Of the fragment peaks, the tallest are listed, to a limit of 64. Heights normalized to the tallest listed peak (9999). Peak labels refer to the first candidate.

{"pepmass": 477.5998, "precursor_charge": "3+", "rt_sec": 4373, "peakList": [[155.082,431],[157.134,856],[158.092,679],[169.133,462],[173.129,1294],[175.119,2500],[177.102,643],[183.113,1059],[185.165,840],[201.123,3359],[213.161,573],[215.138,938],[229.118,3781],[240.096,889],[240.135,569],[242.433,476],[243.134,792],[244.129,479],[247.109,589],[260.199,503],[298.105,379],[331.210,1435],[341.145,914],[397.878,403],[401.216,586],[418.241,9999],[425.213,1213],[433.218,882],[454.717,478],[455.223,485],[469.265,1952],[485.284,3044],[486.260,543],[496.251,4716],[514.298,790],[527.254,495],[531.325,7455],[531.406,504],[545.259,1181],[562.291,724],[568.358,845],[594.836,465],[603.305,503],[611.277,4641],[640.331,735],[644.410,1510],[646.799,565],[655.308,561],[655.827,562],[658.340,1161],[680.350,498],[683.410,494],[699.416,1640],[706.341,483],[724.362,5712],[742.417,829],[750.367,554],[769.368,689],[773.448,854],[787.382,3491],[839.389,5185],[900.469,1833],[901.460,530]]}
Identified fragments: {"y1": 175.119, "y3": 331.210, "y4": 418.241, "y5": 531.325, "y6": 644.410, "y7": 773.448, "y11 2+": 594.836, "b2": 243.134, "b4": 486.260, "b6": 658.340, "b7": 787.382, "b8": 900.469, "y1-NH3": 158.092, "y4-NH3": 401.216, "y5-NH3": 514.298, "b6-H2O": 640.331, "b7-H2O": 769.368, "a2": 215.138, "int. SGV": 244.129}
Best match: IEKDTAEILSGVR
Match confidence: confident, 99%
Formula: C61H107N17O22; Theoretical neutral mass: 1429.7777 Da; Precursor error: -0.1 ppm; Explained intensity: 39%; Cleavages seen: 8 of 12; Precursor neutral mass: 1429.778 Da; Order taken from the database: I1-E2, K3-D4, T5-A6, G11-V12
Apparently also in the isolation window: LDLDAYSR (2+), giving b2 229.118, y3 425.213, y4 496.251, y5 611.277, y6 724.362, y7 839.389

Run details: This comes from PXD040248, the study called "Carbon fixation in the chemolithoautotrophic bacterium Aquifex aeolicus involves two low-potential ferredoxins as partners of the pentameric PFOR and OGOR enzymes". The sample derives from Aquifex aeolicus. Sample conditions: strain: VF5; material: cells; medium: SME mineral medium with H2/CO2 and thiosulfate; time: late exponential phase; extract: soluble fraction. Digestion was done with trypsin. Spectra were acquired by HCD fragmentation; the instrument was Q Exactive.